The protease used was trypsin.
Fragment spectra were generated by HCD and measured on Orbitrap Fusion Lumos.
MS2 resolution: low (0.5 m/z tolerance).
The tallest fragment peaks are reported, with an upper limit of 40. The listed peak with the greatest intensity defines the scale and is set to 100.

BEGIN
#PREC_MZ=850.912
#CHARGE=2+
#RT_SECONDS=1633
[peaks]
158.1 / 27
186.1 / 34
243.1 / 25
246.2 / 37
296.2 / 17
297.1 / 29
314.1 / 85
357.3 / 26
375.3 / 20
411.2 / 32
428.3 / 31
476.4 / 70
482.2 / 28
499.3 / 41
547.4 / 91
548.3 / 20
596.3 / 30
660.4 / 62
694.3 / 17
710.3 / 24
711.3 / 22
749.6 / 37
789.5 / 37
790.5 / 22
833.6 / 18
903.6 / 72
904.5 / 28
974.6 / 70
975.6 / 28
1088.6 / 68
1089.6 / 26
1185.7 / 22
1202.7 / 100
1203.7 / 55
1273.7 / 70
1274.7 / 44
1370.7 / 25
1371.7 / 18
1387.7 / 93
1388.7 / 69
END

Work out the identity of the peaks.
a2 158.1 | b2 186.1 | y2 246.2 | b3-18 296.2 | b3-17 297.1 | b3 314.1 | y3-18 357.3 | y3 375.3 | b4-17 411.2 | b4 428.3 | y4 476.4 | b5-17 482.2 | b5 499.3 | y5 547.4 | y5 M+1 548.3 | b6-17 596.3 | y6 660.4 | y13^2 694.3 | b7-17 710.3 | y7 789.5 | y7 M+1 790.5 | y8 903.6 | y8 M+1 904.5 | y9 974.6 | y9 M+1 975.6 | y10 1088.6 | y10 M+1 1089.6 | y11-17 1185.7 | y11 1202.7 | y11 M+1 1203.7 | y12 1273.7 | y12 M+1 1274.7 | y13-17 1370.7 | y13-17 M+1 1371.7 | y13 1387.7 | y13 M+1 1388.7

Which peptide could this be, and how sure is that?
NAQNANNANELATEVK, 0.99

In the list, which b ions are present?
b2, b3, b4 and b5.

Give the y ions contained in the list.
y2, y3, y4, y5, y6, y7, y8, y9, y10, y11, y12 and y13.

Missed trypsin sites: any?
There are none.

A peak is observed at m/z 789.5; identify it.
m/z 789.5 corresponds to y7, i.e. the last 7 residues (ELATEVK), charge 1+.